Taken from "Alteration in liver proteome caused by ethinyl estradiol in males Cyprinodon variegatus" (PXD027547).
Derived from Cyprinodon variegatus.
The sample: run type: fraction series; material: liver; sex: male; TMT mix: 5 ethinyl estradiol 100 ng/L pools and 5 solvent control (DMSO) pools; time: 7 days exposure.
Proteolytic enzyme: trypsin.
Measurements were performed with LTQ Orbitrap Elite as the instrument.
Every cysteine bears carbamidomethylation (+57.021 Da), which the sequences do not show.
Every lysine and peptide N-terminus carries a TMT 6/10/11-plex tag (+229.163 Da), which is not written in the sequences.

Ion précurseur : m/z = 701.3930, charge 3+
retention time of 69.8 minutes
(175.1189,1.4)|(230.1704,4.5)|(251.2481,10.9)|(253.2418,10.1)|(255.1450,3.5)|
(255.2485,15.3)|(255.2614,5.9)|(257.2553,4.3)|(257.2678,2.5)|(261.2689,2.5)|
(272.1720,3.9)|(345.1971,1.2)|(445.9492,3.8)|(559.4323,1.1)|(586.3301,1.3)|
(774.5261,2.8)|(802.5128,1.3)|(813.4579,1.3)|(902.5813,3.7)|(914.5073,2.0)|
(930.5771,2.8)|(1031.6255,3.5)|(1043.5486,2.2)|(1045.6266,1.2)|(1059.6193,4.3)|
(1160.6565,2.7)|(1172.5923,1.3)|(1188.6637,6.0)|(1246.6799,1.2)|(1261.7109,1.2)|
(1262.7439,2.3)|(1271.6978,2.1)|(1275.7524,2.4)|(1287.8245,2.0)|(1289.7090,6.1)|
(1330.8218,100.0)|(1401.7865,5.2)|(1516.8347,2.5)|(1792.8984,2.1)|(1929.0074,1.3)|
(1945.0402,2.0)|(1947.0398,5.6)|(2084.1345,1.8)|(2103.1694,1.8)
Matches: {"KGGTQEETLNSNIPR": "almost certain"}
Error: +1.8 ppm; Matched intensity: 24%; Backbone bonds with an ion: 8 of 14; Protein: Complement C3-like (A0A3Q2EAS2); Residues: 943-957; Organism: Cyprinodon variegatus; Neutral mass: 2101.157 Da; Stretches of unproven order: K1-T4, L9-N10, S11-I13
Marked peaks: 175.12 y1, 230.17 whole tag, 255.15 y2-NH3, 272.17 y2, 559.43 a1, 586.33 y5, 774.53 a4, 802.51 b4, 813.46 y7, 902.58 a5, 914.51 y8, 930.58 b5, 1031.63 a6, 1043.55 y9, 1059.62 b6, 1172.59 y10, 1188.66 b7, 1261.71 a8, 1271.70 b8-H2O, 1289.71 b8, 1516.83 b10